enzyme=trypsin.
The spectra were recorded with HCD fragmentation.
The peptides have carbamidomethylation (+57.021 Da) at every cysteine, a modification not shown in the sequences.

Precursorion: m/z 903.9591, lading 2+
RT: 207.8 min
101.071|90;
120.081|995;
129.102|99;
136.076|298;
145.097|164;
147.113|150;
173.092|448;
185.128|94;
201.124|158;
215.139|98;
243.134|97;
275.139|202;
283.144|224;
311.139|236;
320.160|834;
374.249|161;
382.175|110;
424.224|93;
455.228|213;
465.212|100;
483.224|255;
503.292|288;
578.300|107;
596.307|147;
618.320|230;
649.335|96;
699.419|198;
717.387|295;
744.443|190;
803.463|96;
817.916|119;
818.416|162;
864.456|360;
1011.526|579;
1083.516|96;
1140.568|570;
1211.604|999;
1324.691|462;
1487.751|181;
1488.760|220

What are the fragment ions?
147.113: y1+ +K, 374.249: y3+ +AR, 503.292: y4+ +E, 618.320: y5+ +N[Deamidated], 717.387: y6+ +V, 864.456: y7+ +F, 1011.526: y8+ +F, 1140.568: y9+ +E, 1211.604: y10+ +A, 1324.691: y11+ +L, 1487.751: y12+ +Y, 817.916: y13++ +F, 173.092: b2+ +TA, 320.160: b3+ +F, 483.224: b4+ +Y, 596.307: b5+ +L, 129.102: y1-H2O+, 465.212: b4-H2O+, 578.300: b5-H2O+, 649.335: b6-H2O+, 145.097: a2+, 455.228: a4+, 185.128: internal LA, 283.144: internal FY-CO, 311.139: internal FY, 382.175: internal AFY, 424.224: internal FYL, 120.081: immonium F, 136.076: immonium Y, 818.416: y13++ 13C, 1488.760: y12+ 13C

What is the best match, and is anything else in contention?
1. TAFYLAEFFVN[Deamidated]EARK, probability 99%